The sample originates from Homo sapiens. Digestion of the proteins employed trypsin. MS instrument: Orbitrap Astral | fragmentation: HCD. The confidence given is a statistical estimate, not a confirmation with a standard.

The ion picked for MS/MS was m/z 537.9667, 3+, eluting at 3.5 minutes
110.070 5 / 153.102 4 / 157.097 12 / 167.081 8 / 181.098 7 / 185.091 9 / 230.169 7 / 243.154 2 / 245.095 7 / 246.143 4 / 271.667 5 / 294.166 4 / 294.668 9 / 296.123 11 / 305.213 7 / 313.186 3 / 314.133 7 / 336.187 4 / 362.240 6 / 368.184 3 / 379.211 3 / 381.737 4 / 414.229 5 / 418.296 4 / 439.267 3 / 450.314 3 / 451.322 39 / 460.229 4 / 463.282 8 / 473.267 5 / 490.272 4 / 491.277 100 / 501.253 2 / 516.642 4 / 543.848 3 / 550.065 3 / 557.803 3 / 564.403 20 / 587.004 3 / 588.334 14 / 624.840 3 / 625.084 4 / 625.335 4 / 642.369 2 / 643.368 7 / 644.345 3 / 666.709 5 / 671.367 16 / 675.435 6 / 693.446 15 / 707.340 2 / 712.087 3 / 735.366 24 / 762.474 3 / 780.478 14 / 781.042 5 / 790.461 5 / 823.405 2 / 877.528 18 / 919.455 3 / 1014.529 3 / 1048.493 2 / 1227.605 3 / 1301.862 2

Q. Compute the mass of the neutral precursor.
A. Take the m/z, subtract 1.00728, multiply what remains by 3, and you get 1610.878 Da.

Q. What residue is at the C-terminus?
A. Lysine, K.

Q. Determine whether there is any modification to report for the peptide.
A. Affirmative: a TMTpro tag on the N-terminus, oxidation on M4 and a TMTpro tag on K9.

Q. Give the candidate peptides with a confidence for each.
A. [TMTpro]-GEPM[Oxidation]PSELK[TMTpro] (confidence 99%)

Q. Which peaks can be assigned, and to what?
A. 451.322 is y1 +K[TMTpro] | 564.403 is y2 +L | 693.446 is y3 +E | 780.478 is y4 +S | 877.528 is y5 +P | 439.267 is y5^2+ | 362.240 is b1 +[TMTpro]-G | 491.277 is b2 +E | 588.334 is b3 +P | 735.366 is b4 +M[Oxidation] | 919.455 is b6 +PS | 1048.493 is b7 +E | 675.435 is y3-H2O | 762.474 is y4-H2O | 381.737 is y4-H2O^2+ | 473.267 is b2-H2O | 671.367 is b4-CH4SO | 463.282 is a2 | 157.097 is PS-CO internal | 167.081 is PS-H2O internal | 185.091 is PS internal | 245.095 is PM[Oxidation] internal | 296.123 is PSE-H2O internal | 314.133 is PSE internal | 305.213 is cleaved tag

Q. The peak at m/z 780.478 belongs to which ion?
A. The annotation at m/z 780.478 is y4, which stands for the last 4 residues (SELK), charge 1+.

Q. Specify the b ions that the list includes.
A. b1, b2, b3, b4, b6 and b7.

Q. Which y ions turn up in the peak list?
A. y1, y2, y3, y4 and y5.

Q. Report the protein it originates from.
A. Glyoxylate reductase/hydroxypyruvate reductase (GRHPR, Q9UBQ7), residues 319 to 327.